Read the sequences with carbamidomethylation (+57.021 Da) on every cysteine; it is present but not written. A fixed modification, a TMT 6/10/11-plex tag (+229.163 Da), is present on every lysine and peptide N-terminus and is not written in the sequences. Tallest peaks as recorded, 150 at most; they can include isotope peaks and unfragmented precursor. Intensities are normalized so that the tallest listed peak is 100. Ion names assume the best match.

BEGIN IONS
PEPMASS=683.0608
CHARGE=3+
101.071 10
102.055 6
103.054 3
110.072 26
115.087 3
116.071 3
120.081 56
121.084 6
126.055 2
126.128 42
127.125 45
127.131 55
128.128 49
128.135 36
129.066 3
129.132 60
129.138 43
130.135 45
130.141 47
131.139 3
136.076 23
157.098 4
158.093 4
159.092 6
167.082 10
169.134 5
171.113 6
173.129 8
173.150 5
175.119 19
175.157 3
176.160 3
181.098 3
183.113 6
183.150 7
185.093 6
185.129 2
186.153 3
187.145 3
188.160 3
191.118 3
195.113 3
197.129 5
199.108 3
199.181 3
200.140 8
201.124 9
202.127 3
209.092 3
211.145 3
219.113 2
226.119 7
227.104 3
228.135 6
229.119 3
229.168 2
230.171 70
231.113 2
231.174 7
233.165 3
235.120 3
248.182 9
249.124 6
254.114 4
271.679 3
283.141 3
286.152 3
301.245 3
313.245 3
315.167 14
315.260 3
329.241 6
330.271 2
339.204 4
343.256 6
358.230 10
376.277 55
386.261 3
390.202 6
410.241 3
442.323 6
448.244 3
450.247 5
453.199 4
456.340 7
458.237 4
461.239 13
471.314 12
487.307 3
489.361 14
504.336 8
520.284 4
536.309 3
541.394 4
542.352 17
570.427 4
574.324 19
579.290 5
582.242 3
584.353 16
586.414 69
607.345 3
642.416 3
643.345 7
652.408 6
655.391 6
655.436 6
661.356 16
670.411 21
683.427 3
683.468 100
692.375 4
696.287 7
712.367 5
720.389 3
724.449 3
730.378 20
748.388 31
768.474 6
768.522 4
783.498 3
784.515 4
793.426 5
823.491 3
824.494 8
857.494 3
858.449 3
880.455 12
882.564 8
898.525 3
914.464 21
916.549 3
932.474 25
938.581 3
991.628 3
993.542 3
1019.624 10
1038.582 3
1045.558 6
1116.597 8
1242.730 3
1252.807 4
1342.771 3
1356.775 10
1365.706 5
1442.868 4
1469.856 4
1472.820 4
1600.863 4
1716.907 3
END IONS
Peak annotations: 376.277: y1, 489.361: y2, 586.414: y3, 784.515: y5, 390.202: b1, 461.239: b2, 574.324: b3, 661.356: b4, 748.388: b5, 932.474: b7, 1045.558: b8, 1116.597: b9, 643.345: b4-H2O, 730.378: b5-H2O, 914.464: b7-H2O, 720.389: a5, 120.081: F immonium, 230.171: tag ion, 126.128: tag reporter, 127.125: tag reporter, 127.131: tag reporter, 128.128: tag reporter, 128.135: tag reporter, 129.132: tag reporter, 129.138: tag reporter, 130.135: tag reporter, 130.141: tag reporter, 131.139: tag reporter, 121.084: F immonium M+1, 231.174: tag ion M+1
Peptide: CALSSPSLAFTPPIK - very high
Bonds covered: 12 of 14; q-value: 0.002; Observed mass: 2046.161 Da

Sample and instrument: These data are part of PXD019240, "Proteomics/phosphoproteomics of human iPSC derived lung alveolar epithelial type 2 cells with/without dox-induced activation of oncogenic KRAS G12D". Organism(s): Homo sapiens. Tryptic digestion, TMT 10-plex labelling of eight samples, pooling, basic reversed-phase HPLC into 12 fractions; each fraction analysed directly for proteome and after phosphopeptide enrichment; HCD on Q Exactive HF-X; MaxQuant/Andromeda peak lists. Sample details: strain: iPSC line with NKX2-1 GFP and SFTPC tdTomato reporters; material: iPSC-derived alveolar epithelial type 2 cells; genotype: doxycycline-inducible KRAS G12D in AAVS1; extract: whole proteome; tmt mix: doxycycline vs vehicle. Digestion was done with trypsin. Instrument of acquisition: Q Exactive HF-X. Multiply charged fragments may be listed at their singly charged m/z, since the data were charge-deconvoluted.